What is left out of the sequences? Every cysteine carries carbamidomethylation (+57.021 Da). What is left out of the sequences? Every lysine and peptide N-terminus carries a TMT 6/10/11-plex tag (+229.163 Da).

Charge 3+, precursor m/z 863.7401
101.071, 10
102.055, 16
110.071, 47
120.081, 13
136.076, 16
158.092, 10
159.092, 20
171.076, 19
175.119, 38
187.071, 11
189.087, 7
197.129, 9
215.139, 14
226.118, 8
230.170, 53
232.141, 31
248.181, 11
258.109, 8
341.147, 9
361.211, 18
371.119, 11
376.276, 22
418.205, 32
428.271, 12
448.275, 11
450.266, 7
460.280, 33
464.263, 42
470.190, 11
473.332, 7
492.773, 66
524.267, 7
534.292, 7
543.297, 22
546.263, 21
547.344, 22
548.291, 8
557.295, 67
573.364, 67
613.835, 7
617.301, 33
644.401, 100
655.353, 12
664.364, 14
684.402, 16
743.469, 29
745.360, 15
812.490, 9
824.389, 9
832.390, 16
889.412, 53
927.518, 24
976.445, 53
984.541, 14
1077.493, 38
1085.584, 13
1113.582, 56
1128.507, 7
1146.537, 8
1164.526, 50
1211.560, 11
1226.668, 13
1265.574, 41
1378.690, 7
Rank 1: MVLAVS[Phospho]DGELTSTSGSQAQGEGR, probability 99%
Molecular formula: C99[13C]4H175N29[15N]O43PS | Precursor mass error: -0.3 ppm | Share of listed intensity explained: 63% | Cleavages seen: 18 of 22 | Stretches of unproven order: S6-E9, G20-E21
Fragment annotation: [(175.119, "y1"), (232.141, "y2"), (418.205, "y4"), (546.263, "y5"), (617.301, "y6"), (745.360, "y7"), (832.390, "y8"), (889.412, "y9"), (976.445, "y10"), (1077.493, "y11"), (1164.526, "y12"), (1265.574, "y13"), (361.211, "b1"), (460.280, "b2"), (573.364, "b3"), (644.401, "b4"), (743.469, "b5"), (1211.560, "b9"), (158.092, "y1-NH3"), (812.490, "b6-H3PO4"), (927.518, "b7-H3PO4"), (984.541, "b8-H3PO4"), (1113.582, "b9-H3PO4"), (1226.668, "b10-H3PO4"), (171.076, "internal TS-H2O"), (187.071, "internal GE"), (189.087, "internal TS"), (197.129, "internal LT-H2O"), (215.139, "internal LT"), (101.071, "Q immonium"), (102.055, "E immonium"), (230.170, "tag ion")]

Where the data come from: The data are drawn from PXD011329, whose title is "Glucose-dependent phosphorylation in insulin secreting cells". Derived from Rattus norvegicus. Enzymatic digestion was performed using trypsin. Mass spectrometer used: LTQ Orbitrap Elite.